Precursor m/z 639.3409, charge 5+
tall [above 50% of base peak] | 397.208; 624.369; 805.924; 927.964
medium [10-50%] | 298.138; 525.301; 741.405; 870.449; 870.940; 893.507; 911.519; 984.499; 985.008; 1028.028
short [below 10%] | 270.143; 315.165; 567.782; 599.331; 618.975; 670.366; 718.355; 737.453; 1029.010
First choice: KVPAEVLSSLNSIDEPGRLVDTMAAHMALK
Match probability: 90%
Modified residues: none
Theoretical neutral mass: 3191.6683 Da
Precursor error: -0.0 ppm
Share of listed intensity explained: 92%
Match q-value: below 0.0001
Fragment assignments: 599.33: y(5); 670.37: y(6); 741.41: y(7); 805.92: y(15)++; 870.45: y(16)++; 927.96: y(17)++; 618.98: y(17)+++; 984.50: y(18)++; 1028.03: y(19)++; 525.30: b(5); 624.37: b(6); 737.45: b(7); 911.52: b(9); 893.51: b(9)-H2O; 298.14: PAE internal; 315.17: SLN internal; 397.21: VPAE internal; 985.01: y(18)++ 13C

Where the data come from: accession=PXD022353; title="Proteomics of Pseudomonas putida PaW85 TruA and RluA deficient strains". Sampled organism(s): Pseudomonas putida KT2440. Conditions of this sample: strain: PaW85 (KT2440 isogenic); material: whole cells; genotype: wild type; medium: M9 glucose + casamino acids; time: mid-log phase. Proteins were digested with trypsin. Recorded on LTQ Orbitrap XL.